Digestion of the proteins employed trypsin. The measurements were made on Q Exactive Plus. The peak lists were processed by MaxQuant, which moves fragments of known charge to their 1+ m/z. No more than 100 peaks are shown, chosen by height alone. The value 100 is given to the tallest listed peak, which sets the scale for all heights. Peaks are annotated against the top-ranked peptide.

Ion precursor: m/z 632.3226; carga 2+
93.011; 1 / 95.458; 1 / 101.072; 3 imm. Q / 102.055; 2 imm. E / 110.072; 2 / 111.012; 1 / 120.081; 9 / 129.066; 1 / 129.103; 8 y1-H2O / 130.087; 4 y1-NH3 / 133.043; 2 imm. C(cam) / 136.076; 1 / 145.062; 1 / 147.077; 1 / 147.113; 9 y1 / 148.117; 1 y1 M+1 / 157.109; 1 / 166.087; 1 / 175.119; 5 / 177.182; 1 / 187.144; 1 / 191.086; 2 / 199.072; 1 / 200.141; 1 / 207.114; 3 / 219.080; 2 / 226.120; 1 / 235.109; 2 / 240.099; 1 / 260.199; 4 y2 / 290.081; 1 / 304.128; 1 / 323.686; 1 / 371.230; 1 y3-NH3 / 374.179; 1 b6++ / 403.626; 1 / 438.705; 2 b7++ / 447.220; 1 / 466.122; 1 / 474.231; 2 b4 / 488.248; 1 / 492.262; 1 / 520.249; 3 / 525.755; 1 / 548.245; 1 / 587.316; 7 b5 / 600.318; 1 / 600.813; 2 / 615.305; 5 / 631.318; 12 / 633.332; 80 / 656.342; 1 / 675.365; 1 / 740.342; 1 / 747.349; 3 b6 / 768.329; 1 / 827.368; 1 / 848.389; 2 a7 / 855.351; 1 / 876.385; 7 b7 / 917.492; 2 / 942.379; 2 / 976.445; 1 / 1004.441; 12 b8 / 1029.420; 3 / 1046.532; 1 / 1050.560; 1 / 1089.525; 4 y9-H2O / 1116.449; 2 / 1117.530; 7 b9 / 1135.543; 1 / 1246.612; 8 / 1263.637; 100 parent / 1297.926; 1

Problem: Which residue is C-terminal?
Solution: The residue is lysine (K).

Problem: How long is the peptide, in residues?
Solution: 10 residues.

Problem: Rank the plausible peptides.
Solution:
1. RTSEIC[Carbamidomethyl]EQLK | 99%